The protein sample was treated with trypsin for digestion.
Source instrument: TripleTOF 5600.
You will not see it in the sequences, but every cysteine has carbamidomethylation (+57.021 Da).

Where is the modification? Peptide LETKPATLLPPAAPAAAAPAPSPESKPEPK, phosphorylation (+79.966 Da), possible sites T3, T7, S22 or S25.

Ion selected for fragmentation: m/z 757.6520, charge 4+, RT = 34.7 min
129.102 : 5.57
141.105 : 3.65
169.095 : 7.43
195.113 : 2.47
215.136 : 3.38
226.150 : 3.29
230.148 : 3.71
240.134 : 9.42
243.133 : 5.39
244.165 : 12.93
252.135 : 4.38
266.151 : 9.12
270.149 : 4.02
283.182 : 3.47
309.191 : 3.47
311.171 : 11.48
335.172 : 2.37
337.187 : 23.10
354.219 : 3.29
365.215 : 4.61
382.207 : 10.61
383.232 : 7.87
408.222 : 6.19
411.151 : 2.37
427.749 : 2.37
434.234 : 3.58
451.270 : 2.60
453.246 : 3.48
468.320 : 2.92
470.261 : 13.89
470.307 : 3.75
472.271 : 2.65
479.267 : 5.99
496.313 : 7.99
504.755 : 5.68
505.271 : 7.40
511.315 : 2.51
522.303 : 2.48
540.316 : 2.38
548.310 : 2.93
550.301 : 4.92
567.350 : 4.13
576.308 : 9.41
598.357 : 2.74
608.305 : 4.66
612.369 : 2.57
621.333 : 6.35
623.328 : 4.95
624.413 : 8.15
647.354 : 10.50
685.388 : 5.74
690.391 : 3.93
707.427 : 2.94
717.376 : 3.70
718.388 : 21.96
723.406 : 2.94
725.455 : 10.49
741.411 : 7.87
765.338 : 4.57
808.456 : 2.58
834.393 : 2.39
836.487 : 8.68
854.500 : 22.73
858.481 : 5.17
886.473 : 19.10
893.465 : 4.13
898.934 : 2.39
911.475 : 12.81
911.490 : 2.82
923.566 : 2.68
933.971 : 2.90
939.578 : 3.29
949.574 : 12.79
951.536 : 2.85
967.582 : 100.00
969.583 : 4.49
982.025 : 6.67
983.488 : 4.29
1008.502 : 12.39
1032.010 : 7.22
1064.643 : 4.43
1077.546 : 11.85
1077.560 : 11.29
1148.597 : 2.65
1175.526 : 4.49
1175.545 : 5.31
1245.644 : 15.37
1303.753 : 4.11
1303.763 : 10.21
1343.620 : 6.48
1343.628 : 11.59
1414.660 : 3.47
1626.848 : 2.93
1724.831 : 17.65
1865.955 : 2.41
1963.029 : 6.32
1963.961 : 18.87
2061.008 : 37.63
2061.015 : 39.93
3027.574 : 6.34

y6 at 685.388 and y8 at 911.490: consistent with S22, not with S25. Placement on S22 fits b8 at 854.500, b9 at 967.582 and y21 at 2061.008; placement on T7 does not. What is seen for b8 at 854.500, b9 at 967.582 and y21 at 2061.008 fits S22 and does not fit T3. Assigned site S22: LETKPATLLPPAAPAAAAPAPS[+79.9663]PESKPEPK.

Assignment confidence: 99%
Matched peaks:
y1-H2O	129.102
int(PA)	169.095
int(PP)	195.113
a2	215.136
int(TK)	230.148
int(PAA)	240.134
b2	243.133
y2	244.165
int(PPA)	266.151
int(AAPA)	311.171
int(PPAA)	337.187
int(PAAAA)	382.207
int(PATL)	383.232
int(PAAPA)	408.222
b8++	427.749
y4	470.261
b4	472.271
int(PATLL)	496.313
y5	598.357
y6	685.388
b7-H2O	723.406
b7	741.411
b8-H2O	836.487
b8	854.500
y8-H2O	893.465
y8	911.490
b9-H2O	949.574
b9	967.582
y21-H3PO4++	982.025
b10	1064.643
y10-H3PO4	1077.560
y11-H3PO4	1148.597
y10	1175.526
y12-H3PO4	1245.644
b13	1303.763
y12	1343.628
y13	1414.660
y17-H3PO4	1626.848
y17	1724.831
y20-H3PO4	1865.955
y21-H3PO4	1963.029
y20	1963.961
y21	2061.008
prec	3027.574